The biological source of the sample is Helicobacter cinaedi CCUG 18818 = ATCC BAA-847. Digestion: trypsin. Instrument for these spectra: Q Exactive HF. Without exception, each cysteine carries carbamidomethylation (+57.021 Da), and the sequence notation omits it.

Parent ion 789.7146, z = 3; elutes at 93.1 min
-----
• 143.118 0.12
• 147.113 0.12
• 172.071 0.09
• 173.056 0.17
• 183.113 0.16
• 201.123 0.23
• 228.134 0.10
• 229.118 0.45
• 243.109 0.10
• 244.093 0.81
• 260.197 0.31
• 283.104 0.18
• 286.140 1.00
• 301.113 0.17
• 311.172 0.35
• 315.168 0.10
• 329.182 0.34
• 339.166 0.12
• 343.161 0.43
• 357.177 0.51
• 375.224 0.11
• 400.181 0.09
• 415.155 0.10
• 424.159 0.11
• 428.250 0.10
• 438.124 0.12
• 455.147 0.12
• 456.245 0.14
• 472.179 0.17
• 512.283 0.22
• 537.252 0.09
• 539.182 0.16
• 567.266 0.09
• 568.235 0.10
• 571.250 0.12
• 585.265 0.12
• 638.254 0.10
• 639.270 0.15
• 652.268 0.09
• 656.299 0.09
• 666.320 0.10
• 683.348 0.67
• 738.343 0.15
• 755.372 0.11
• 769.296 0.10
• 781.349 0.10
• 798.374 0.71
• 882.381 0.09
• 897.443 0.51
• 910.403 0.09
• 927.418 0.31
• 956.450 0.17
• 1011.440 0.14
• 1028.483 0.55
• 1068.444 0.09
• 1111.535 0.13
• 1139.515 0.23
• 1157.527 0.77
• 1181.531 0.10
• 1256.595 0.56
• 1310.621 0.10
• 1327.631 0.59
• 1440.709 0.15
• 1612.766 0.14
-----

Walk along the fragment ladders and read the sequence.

The uncharged mass of the precursor at m/z 789.7146 (3+) is 2366.122 Da.

Series: y; read from: C-terminus; start: water plus a proton (19.018):
y1 147.113: +128.095 = K
y2 260.197: +113.084 = L/I
y3 375.224: +115.027 = D
y4 512.283: +137.059 = H
y6 683.348: +171.065 = a gap (could be G + N, in either order)
y7 798.374: +115.026 = a mass that would fit D
y8 897.443: +99.069 = V
y9 1028.483: +131.040 = M
y10 1157.527: +129.044 = E
y11 1256.595: +99.068 = V
y12 1327.631: +71.036 = A
y13 1440.709: +113.078 = L/I
y15 1612.766: +172.057 = a gap (could be D + G, in either order)
Going from the last y ion to the whole peptide (MH+): 754.36 = an unread stretch

The b ladder begins at 1.007 (a proton) and is read from the N-terminus:
b2 229.118: +228.111 = a gap (could be D + L/I, or E + V, or M + P, in either order)
b3 286.140: +57.022 = G
b4 357.177: +71.037 = A
b5 456.245: +99.068 = V
b ion 755.372: +299.127 = an unread stretch
b ion 927.418: +172.046 = a gap (could be D + G, in either order)
b ion 1111.535: +184.117 = a gap (could be A + L/I, in either order)

Together the steps give [gap 228.111]GAV[gap 299.127][gap 172.046]LAVEMV[gap 115.026][gap 171.065]HDLK, with each open stretch written as its mass. L stands for leucine or isoleucine, which have the same mass.

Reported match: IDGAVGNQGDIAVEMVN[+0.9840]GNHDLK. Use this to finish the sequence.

228.111: ID, 228.111 by calculation
299.127: GNQ, 299.123 by calculation
172.046: GD, 172.048 by calculation
115.026: N[+0.9840], 115.027 by calculation
171.065: GN, 171.064 by calculation
Its calculated mass is 2366.117 Da, and the precursor gives 2366.122.

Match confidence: near certain, 98%
Peak assignments: 147.113 -> y_1, 172.071 -> internal-GN, 173.056 -> internal-DG, 201.123 -> a_2, 228.134 -> internal-GAV, 229.118 -> b_2, 243.109 -> internal-NQ, 244.093 -> internal-DGA, 260.197 -> y_2, 286.140 -> b_3, 301.113 -> internal-QGD, 329.182 -> a_4, 339.166 -> b_4-H2O, 343.161 -> internal-DGAV, 357.177 -> b_4, 375.224 -> y_3, 415.155 -> internal-NQGD, 424.159 -> internal-N[+0.9840]GNH, 428.250 -> a_5, 456.245 -> b_5, 512.283 -> y_4, 666.320 -> y_6-NH3, 683.348 -> y_6, 738.343 -> b_8-NH3, 755.372 -> b_8, 781.349 -> y_7-NH3, 798.374 -> y_7, 897.443 -> y_8, 927.418 -> b_10, 956.450 -> y_18++, 1028.483 -> y_9, 1111.535 -> b_12, 1139.515 -> y_10-H2O, 1157.527 -> y_10, 1256.595 -> y_11, 1327.631 -> y_12, 1440.709 -> y_13, 1612.766 -> y_15